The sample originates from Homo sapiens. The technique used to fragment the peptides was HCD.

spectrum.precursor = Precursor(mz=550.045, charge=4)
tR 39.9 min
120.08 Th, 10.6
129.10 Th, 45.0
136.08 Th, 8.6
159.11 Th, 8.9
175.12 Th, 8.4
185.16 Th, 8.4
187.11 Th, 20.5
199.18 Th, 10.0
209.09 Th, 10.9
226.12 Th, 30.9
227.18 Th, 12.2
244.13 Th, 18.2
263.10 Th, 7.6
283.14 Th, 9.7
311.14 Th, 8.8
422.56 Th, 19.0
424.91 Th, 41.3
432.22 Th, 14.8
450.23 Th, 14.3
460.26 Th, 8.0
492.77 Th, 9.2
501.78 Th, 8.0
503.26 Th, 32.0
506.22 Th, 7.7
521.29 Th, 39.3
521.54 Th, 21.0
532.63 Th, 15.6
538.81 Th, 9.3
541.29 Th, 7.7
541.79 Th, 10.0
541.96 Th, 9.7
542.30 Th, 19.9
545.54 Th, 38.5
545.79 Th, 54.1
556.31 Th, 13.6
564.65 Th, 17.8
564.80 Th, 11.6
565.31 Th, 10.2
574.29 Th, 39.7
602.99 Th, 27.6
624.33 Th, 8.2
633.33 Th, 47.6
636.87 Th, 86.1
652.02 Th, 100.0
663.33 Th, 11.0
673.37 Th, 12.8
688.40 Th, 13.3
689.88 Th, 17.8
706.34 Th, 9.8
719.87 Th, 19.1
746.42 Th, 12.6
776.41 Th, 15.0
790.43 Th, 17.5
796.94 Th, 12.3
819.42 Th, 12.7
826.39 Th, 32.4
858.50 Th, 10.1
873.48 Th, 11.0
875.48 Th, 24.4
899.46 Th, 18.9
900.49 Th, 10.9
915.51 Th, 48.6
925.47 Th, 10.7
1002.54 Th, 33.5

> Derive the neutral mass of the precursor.
Applying (m/z − 1.00728) × 4 yields 2196.151 Da.

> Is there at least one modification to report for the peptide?
No, none.

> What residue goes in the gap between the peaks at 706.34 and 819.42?
The spacing of 113.08 matches leucine or isoleucine (L/I), whose residue mass is 113.08.

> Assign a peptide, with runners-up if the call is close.
DKFDVTLLHTKPEVAAQER
Estimated probability: 0.99

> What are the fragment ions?
175.12 (y1); 432.22 (y3); 503.26 (y4); 574.29 (y5); 673.37 (y6); 899.46 (y8); 450.23 (y8++); 564.80 (y10++); 633.33 (y11++); 422.56 (y11+++); 689.88 (y12++); 460.26 (y12+++); 746.42 (y13++); 796.94 (y14++); 564.65 (y15+++); 602.99 (y16+++); 652.02 (y17+++); 521.29 (y18++++); 244.13 (b2); 706.34 (b6); 819.42 (b7); 541.96 (b14+++); 624.33 (y11-H2O++); 226.12 (b2-H2O); 545.54 (precursor-H2O++++); 545.79 (precursor-NH3++++); 199.18 (int(LL-CO)); 227.18 (int(LL)); 263.10 (int(FD)); 120.08 (imm(F)); 521.54 (y18++++ 13C)